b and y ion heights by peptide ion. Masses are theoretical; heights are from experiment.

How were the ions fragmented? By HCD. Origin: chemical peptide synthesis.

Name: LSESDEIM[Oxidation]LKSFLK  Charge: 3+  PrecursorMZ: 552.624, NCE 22
728.374: 100 "y12 2+"
771.890: 99 "y13 2+"
663.852: 40 "y11 2+"
201.123: 32 "b2"
620.336: 9 "y10 2+"
562.823: 5 "y9 2+"
498.302: 4 "y8 2+"
147.113: 3 "y1"
330.166: 2 "b3"
441.760: 2 "y7 2+"
494.297: 2 "y4"
417.198: 1 "b4"

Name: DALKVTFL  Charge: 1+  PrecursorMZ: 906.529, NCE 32
527.319: 100 "b5"
300.155: 42 "b3"
628.366: 31 "b6"
187.071: 30 "b2"
428.250: 23 "b4"
607.381: 19 "y5"
775.435: 9 "b7"
279.170: 7 "y2"
720.465: 3 "y6"
380.218: 2 "y3"

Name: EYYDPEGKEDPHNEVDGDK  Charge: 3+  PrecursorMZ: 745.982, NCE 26
505.731: 100 "y9 2+"
833.371: 42 "y15 2+"
1226.485: 30 "b10"
972.416: 19 "y17 2+"
890.885: 13 "y16 2+"
776.342: 10 "y7"
293.113: 9 "b2"
457.204: 8 "y8 2+"
1010.454: 8 "y9"
319.161: 7 "y3"
720.323: 6 "y13 2+"
147.113: 3 "y1"
434.188: 2 "y4"
533.257: 2 "y5"
571.203: 2 "b4"
662.299: 2 "y6"
784.845: 2 "y14 2+"
913.401: 2 "y8"
959.392: 2 "b16 2+"
1254.523: 2 "y11"
1125.481: 1 "y10"

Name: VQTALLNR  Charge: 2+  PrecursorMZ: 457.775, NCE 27
687.415: 100 "y6"
228.134: 30 "b2"
586.367: 19 "y5"
515.330: 12 "y4"
402.246: 11 "y3"
289.162: 6 "y2"
175.119: 5 "y1"
815.473: 5 "y7"
329.182: 4 "b3"
408.240: 2 "y7 2+"

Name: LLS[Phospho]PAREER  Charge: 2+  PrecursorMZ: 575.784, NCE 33
379.201: 100 "y6 2+"
304.162: 63 "y2"
175.119: 31 "y1"
757.395: 9 "y6"
227.175: 5 "b2"
433.204: 5 "y3"
462.700: 5 "y7 2+"
330.675: 2 "y5 2+"
394.174: 2 "b3"
589.305: 2 "y4"
847.407: 2 "b7"
295.156: 1 "y4 2+"
660.342: 1 "y5"
924.393: 1 "y7"

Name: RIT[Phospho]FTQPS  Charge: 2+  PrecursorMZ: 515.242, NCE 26
203.103: 100 "y2"
827.381: 36 "b6"
699.323: 5 "b5"
270.192: 4 "b2"
598.275: 3 "b4"
350.165: 2 "b5 2+"
451.206: 2 "b3"
106.050: 1 "y1"

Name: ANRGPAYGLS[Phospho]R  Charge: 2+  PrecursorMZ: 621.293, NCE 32
342.188: 100 "b3"
730.363: 60 "b7"
175.119: 56 "y1"
787.385: 55 "b8"
567.300: 41 "b6"
496.263: 26 "b5"
186.087: 24 "b2"
900.469: 20 "b9"
399.210: 16 "b4"

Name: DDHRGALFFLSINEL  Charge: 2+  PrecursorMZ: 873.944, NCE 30
530.254: 100 "b9 2+"
630.312: 83 "b11 2+"
586.796: 68 "b10 2+"
912.432: 68 "b8"
1172.585: 59 "b10"
1059.501: 53 "b9"
456.720: 47 "b8 2+"
765.364: 37 "b7"
375.187: 36 "y3"
1259.617: 34 "b11"
808.397: 32 "b14 2+"
743.875: 25 "b13 2+"
1372.701: 25 "b12"
652.280: 17 "b6"
575.304: 12 "y5"
383.186: 8 "b7 2+"
686.854: 8 "b12 2+"
1486.744: 8 "b13"
488.271: 7 "y4"
524.221: 7 "b4"
132.102: 5 "y1"
368.120: 5 "b3"
688.388: 5 "y6"

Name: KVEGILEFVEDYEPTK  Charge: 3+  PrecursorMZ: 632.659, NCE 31
881.389: 100 "y7"
345.213: 76 "y3"
769.445: 74 "b7"
916.514: 63 "b8"
752.346: 47 "y6"
980.457: 28 "y8"
527.319: 27 "b5"
637.319: 23 "y5"
640.403: 22 "b6"
1127.526: 11 "y9"
1015.582: 10 "b9"
474.256: 9 "y4"
147.113: 7 "y1"
248.160: 5 "y2"
357.213: 4 "b3"
385.226: 4 "b7 2+"
1256.568: 3 "y10"
1259.652: 3 "b11"
490.732: 2 "y8 2+"
319.163: 1 "y5 2+"
458.761: 1 "b8 2+"

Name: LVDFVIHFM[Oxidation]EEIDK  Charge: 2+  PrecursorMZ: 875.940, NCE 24
1064.472: 100 "y8"
769.863: 93 "y12 2+"
1177.556: 68 "y9"
574.324: 50 "b5"
262.140: 45 "y2"
475.255: 43 "b4"
712.350: 43 "y11 2+"
927.413: 41 "y7"
1489.740: 33 "b12"
1276.624: 31 "y10"
1604.766: 30 "b13"
147.113: 29 "y1"
1376.656: 27 "b11"
328.187: 26 "b3"
687.408: 26 "b6"
824.466: 25 "b7"
375.224: 18 "y3"
819.398: 18 "y13 2+"
1538.720: 15 "y12"
504.266: 14 "y4"
780.344: 13 "y6"
213.160: 12 "b2"
1247.613: 12 "b10"
971.535: 9 "b8"
1423.693: 9 "y11"

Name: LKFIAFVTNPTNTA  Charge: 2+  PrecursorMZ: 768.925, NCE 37
389.255: 100 "b3"
503.246: 87 "y5"
242.186: 85 "b2"
191.103: 71 "y2"
720.444: 34 "b6"
819.513: 29 "b7"
1034.603: 28 "b9"
573.376: 26 "b5"
502.339: 22 "b4"
305.146: 18 "y3"
920.560: 13 "b8"

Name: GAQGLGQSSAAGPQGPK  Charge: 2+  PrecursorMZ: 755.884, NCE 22
1084.538: 100 "y12"
691.855: 58 "y15 2+"
899.458: 54 "y10"
583.320: 40 "y6"
427.230: 39 "b5"
812.426: 32 "y9"
654.357: 27 "y7"
1254.644: 25 "y14"
627.826: 21 "y14 2+"
928.448: 20 "b11"
1027.517: 19 "y11"
725.394: 17 "y8"
612.310: 16 "b7"
301.187: 14 "y3"
314.146: 14 "b4"
526.298: 12 "y5"
699.342: 12 "b8"
1197.622: 11 "y13"
257.124: 10 "b3"
484.251: 9 "b6"
857.411: 9 "b10"
599.315: 7 "y13 2+"
1210.581: 7 "b14"
786.374: 6 "b9"
985.470: 6 "b12"
244.166: 5 "y2"
1267.603: 4 "b15"
727.373: 3 "y16 2+"
129.066: 2 "b2"
542.773: 2 "y12 2+"